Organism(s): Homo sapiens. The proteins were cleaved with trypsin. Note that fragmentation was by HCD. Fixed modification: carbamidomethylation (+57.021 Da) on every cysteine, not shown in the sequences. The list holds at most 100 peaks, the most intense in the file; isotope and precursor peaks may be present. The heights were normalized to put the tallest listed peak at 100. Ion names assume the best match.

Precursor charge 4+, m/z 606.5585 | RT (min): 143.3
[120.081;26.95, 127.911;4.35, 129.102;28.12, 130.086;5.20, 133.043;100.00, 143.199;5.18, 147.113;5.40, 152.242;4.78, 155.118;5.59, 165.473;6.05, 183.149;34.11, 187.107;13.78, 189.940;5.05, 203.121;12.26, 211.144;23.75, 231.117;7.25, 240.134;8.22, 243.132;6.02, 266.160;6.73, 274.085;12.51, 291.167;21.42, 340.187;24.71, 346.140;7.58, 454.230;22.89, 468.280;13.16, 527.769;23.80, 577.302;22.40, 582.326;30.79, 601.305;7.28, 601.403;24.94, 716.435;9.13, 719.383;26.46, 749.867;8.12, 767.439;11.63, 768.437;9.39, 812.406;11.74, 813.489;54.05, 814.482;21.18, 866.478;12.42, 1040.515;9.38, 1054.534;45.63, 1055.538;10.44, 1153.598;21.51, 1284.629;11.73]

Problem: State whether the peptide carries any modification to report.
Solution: Yes, the peptide is modified: acetylation on the N-terminus.

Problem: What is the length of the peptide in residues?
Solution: Number of residues: 21.

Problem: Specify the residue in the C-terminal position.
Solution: K (lysine).

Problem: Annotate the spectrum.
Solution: 120.081: imm(F) | 129.102: y1-H2O | 130.086: y1-NH3 | 133.043: imm(C(cam)) | 147.113: y1 | 183.149: int(PL-CO) | 187.107: y2-NH3 | 203.121: int(VM-CO) | 211.144: int(PL) | 231.117: int(VM) | 243.132: int(LE) | 266.160: int(HK) | 274.085: b2 | 291.167: y3 | 340.187: int(PLE) | 454.230: y4 | 468.280: int(PLEK) | 527.769: y9^2+ | 577.302: y10^2+ | 582.326: y5 | 719.383: y6 | 749.867: y13^2+ | 812.406: b7 | 1040.515: b9 | 1054.534: y9 | 1055.538: y9 iso1 | 1153.598: y10 | 1284.629: y11

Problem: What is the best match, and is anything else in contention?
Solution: (ac)-ACPLEKALDVMVSTFHKYSGK, 99%